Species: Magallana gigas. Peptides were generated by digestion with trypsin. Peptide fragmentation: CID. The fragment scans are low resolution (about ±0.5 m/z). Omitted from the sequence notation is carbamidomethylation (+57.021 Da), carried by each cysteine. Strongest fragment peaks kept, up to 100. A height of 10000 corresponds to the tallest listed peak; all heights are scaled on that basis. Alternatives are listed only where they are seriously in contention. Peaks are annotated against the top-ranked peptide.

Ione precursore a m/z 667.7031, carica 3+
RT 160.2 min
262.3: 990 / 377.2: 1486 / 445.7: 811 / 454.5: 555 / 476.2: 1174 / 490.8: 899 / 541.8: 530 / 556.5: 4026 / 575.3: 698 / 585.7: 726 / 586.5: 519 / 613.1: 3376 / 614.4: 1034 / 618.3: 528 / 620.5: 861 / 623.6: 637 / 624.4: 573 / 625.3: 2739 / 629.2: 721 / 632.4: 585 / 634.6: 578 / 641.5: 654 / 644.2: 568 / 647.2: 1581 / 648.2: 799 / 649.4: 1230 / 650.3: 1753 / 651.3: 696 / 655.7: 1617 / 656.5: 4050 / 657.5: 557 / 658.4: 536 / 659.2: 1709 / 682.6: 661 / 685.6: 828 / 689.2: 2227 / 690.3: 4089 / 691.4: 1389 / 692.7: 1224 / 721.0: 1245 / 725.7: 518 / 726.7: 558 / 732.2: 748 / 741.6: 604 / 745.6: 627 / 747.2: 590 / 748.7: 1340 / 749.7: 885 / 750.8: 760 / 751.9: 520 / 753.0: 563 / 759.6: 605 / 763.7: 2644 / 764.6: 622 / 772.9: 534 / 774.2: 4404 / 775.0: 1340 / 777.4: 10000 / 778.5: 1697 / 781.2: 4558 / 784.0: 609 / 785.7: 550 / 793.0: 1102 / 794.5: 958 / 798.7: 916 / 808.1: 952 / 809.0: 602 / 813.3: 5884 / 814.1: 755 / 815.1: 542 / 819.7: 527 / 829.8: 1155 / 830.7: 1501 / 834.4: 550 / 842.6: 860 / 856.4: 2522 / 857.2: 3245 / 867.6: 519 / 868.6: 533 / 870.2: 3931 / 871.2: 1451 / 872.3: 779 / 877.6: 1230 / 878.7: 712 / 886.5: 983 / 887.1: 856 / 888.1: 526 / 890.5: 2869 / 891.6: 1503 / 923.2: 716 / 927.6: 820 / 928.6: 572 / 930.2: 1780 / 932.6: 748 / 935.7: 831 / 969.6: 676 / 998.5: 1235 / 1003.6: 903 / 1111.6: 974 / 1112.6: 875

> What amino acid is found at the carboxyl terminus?
That is lysine (K).

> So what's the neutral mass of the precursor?
The calculation (m/z − 1.00728) × 3 returns 2000.087 Da.

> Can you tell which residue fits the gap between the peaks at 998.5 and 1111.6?
The gap amounts to 113.1; the matching residue is leucine or isoleucine (L/I) at residue mass 113.1.

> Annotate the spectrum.
y2 +DK = 262.3; y3 +D = 377.2; y4 +V = 476.2; y5 +V = 575.3; y6 +D = 690.3; y7 +S = 777.4; y8 +L = 890.5; y8(2+) = 445.7; y9 +I = 1003.6; y12(2+) +ISL = 659.2; y15(2+) +AQV = 808.1; y17(2+) +FP = 930.2; b7 = 685.6; b8 +I = 798.7; b10 +SL = 998.5; b11 +I = 1111.6; b11(2+) = 556.5; b12(2+) +L = 613.1; b13(2+) +S = 656.5; b16(2+) +DVV = 813.3; b17(2+) +D = 870.2; b15(2+) or y14-18(2+) = 763.7; y6 13C = 691.4; y7 13C = 778.5; y8 13C = 891.6

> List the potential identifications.
AAFPAQVISLILSDVVDDK, firm, 99%

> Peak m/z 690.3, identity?
You are looking at y6 at m/z 690.3, which corresponds to the last 6 residues (DVVDDK), charge 1+.

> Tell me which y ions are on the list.
y2, y3, y4, y5, y6, y7, y8, y9, y12, y15 and y17.

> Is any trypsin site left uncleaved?
Count: 0.

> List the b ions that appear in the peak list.
b7, b8, b10, b11, b12, b13, b16 and b17.